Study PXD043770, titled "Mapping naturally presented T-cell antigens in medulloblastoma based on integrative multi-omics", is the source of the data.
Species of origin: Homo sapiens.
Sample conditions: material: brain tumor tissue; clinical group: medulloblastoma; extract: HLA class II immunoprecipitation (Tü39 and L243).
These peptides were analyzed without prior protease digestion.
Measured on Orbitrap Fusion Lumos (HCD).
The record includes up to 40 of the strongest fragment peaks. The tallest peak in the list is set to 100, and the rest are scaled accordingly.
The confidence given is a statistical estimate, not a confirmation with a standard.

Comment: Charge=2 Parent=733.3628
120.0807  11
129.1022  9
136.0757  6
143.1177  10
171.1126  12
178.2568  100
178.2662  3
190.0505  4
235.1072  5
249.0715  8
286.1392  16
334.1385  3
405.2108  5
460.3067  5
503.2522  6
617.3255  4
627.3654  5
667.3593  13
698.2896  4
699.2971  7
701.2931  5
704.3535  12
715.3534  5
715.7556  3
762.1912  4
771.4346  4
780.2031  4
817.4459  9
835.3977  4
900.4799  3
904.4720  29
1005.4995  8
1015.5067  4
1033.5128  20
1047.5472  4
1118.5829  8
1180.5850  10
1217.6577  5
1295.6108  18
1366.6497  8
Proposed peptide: VADFESLSRIVDD
ID confidence: 99%
Modified residues: none; Precursor error: +1.0 ppm; Share of listed intensity explained: 50%; Measured neutral mass: 1464.711 Da; Residues whose order the peaks leave open: none
Peak labels:
- 249.0715: y2 +DD
- 617.3255: y5 +RIV
- 704.3535: y6 +S
- 817.4459: y7 +L
- 904.4720: y8 +S
- 1033.5128: y9 +E
- 1180.5850: y10 +F
- 1295.6108: y11 +D
- 1366.6497: y12 +A
- 171.1126: b2 +VA
- 286.1392: b3 +D
- 1005.4995: b9
- 503.2522: b9^2
- 1118.5829: b10 +I
- 1217.6577: b11 +V
- 1015.5067: y9-18
- 143.1177: a2
- 334.1385: int. ADF
- 120.0807: immonium F